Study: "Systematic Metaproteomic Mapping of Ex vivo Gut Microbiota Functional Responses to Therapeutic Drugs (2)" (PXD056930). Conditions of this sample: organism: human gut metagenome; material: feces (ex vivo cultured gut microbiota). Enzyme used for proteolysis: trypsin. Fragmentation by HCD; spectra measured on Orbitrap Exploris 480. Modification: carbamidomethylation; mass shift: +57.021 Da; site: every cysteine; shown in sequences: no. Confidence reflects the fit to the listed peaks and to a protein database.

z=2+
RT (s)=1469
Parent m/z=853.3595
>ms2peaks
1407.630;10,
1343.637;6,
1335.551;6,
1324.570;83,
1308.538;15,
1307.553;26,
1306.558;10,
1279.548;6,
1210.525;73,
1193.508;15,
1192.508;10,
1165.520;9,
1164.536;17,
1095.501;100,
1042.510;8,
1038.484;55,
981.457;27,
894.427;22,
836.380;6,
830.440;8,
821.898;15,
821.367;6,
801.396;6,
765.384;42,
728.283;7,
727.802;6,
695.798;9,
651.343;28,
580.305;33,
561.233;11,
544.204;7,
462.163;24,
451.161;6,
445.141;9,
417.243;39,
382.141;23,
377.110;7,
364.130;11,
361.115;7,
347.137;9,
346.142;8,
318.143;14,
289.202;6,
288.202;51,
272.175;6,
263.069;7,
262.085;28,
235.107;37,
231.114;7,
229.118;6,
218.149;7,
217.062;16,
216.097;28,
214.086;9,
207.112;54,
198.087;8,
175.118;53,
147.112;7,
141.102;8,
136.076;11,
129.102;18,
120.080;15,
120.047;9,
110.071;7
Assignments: 175.118 -> y_1 +R, 288.202 -> y_2 +I, 417.243 -> y_3 +E, 580.305 -> y_4 +Y, 651.343 -> y_5 +A, 765.384 -> y_6 +N, 894.427 -> y_7 +E, 981.457 -> y_8 +S, 1038.484 -> y_9 +G, 1095.501 -> y_10 +G, 1210.525 -> y_11 +N[+0.9840], 1324.570 -> y_12 +N, 235.107 -> b_2 +SF, 382.141 -> b_3 +M[+15.9949], 1192.508 -> y_11-H2O, 1193.508 -> y_11-NH3, 1306.558 -> y_12-H2O, 1307.553 -> y_12-NH3, 318.143 -> b_3-CH4SO, 364.130 -> b_3-H2O, 207.112 -> a_2, 262.085 -> int(M[+15.9949]N), 377.110 -> int(M[+15.9949]NN[+0.9840]), 120.080 -> Imm-F, 136.076 -> Imm-Y
ID: SFM[+15.9949]NN[+0.9840]GGSENAYEIR, confident, 99%
Modified residues: oxidation on M3 and deamidation on N5
Formula: C70H104N20O28S
Calculated monoisotopic mass: 1704.7050 Da
Intensity explained: 70%
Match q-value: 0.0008
Observed mass: 1704.704 Da
Stretches of unproven order: S1-F2